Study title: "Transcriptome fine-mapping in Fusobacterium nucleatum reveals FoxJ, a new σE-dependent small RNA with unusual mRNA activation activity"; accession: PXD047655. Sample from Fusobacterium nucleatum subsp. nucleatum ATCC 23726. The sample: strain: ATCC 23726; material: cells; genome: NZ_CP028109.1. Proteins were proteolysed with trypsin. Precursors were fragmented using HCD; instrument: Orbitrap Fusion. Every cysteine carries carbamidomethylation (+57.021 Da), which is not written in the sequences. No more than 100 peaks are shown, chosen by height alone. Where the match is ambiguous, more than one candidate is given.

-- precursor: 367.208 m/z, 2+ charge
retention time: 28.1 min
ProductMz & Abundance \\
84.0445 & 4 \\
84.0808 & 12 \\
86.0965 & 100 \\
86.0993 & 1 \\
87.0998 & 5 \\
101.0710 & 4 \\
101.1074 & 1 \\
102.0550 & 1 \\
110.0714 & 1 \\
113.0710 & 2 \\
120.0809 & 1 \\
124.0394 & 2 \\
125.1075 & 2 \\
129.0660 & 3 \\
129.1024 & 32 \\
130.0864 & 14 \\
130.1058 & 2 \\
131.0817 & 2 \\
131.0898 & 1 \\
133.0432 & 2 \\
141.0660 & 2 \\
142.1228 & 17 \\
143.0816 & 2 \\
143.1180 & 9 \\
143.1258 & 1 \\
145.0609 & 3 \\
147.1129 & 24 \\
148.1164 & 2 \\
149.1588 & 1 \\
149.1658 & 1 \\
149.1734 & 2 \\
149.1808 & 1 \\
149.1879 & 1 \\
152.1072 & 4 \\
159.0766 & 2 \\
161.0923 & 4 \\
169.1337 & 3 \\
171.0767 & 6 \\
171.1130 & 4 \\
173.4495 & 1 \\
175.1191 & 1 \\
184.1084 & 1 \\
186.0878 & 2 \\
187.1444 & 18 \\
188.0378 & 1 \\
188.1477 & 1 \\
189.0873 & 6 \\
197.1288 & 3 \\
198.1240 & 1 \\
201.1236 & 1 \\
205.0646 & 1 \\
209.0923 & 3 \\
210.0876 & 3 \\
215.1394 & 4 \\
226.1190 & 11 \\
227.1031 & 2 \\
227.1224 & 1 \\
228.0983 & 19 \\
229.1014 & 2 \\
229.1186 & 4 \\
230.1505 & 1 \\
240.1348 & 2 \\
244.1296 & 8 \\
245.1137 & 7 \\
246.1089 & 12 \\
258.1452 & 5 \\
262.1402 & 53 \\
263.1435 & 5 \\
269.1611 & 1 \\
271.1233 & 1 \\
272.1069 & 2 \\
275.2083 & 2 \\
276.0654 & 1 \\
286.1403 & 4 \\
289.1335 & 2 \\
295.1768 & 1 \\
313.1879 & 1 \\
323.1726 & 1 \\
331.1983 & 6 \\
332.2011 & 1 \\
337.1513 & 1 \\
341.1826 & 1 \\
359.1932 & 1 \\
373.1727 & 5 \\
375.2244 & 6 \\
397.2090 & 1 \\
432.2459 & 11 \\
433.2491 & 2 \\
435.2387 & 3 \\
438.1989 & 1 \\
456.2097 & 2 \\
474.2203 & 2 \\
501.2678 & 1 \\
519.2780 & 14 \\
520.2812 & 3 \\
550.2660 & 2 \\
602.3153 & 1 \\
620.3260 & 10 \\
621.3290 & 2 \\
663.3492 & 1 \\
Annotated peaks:
84.0808 → imm(K-NH3)
86.0965 → imm(L/I)
87.0998 → imm(L/I) isotope
101.1074 → imm(K)
129.1024 → y1-H2O
130.0864 → y1-NH3
130.1058 → y1-H2O isotope
131.0898 → y1-NH3 isotope
143.1180 → internal-GI-CO
145.0609 → internal-SG
147.1129 → y1
148.1164 → y1 isotope
161.0923 → internal-TS-CO
171.0767 → internal-TS-H2O
171.1130 → internal-GI
187.1444 → a2
188.1477 → a2 isotope
189.0873 → internal-TS
197.1288 → b2-H2O
201.1236 → internal-ID-CO
215.1394 → b2
228.0983 → internal-TSG-H2O
229.1014 → internal-TSG-H2O isotope
229.1186 → internal-ID
240.1348 → internal-SGI-H2O
244.1296 → y2-H2O
245.1137 → y2-NH3
246.1089 → internal-TSG
258.1452 → internal-SGI
262.1402 → y2
263.1435 → y2 isotope
286.1403 → internal-GID
331.1983 → a4
332.2011 → a4 isotope
341.1826 → b4-H2O
359.1932 → b4
373.1727 → internal-SGID
375.2244 → y3
432.2459 → y4
433.2491 → y4 isotope
501.2678 → y5-H2O
519.2780 → y5
520.2812 → y5 isotope
602.3153 → y6-H2O
620.3260 → y6
621.3290 → y6 isotope
Possible sequences:
* ITSGIDK [99%]
Modified residues: none
Calculated mass: 732.4018 Da
Share of listed intensity explained: 78%
Protein: Nucleotide sugar dehydrogenase (wbtE, D5RFH2)
Measured neutral mass: 732.401 Da
Order taken from the database: none